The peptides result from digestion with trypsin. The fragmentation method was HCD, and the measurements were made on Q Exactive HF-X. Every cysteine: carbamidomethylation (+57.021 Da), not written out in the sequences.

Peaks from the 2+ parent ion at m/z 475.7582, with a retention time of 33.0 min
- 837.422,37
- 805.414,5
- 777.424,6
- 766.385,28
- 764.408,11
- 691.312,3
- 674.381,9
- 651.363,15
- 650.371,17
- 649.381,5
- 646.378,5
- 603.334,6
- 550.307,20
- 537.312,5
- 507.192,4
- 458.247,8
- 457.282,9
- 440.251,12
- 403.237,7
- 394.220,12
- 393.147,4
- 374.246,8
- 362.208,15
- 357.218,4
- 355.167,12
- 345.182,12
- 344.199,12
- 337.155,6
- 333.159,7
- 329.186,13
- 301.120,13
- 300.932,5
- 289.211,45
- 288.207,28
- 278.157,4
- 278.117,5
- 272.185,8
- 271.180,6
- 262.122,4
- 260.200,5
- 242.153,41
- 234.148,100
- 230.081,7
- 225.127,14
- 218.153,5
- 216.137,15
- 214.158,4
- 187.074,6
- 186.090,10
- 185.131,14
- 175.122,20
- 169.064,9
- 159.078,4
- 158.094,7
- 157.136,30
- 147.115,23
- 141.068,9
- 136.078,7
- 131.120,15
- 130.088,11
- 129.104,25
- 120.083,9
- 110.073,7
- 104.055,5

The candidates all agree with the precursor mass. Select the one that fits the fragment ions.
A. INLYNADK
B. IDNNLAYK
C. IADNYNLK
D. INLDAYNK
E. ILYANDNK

C
Match counts for b and y ions: 2 for A, 2 for B, 8 for C, 2 for D and 2 for E.

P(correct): 99%
Annotated peaks: {"y1-H2O": 129.10, "y1-NH3": 130.09, "Y immonium": 136.08, "y1": 147.12, "a2": 157.14, "b2": 185.13, "y2": 260.20, "int. ADN": 301.12, "y3-NH3": 357.22, "y3": 374.25, "int. DNY": 393.15, "int. DNYN": 507.19, "y4": 537.31, "b6": 691.31, "y6": 766.39, "y7": 837.42}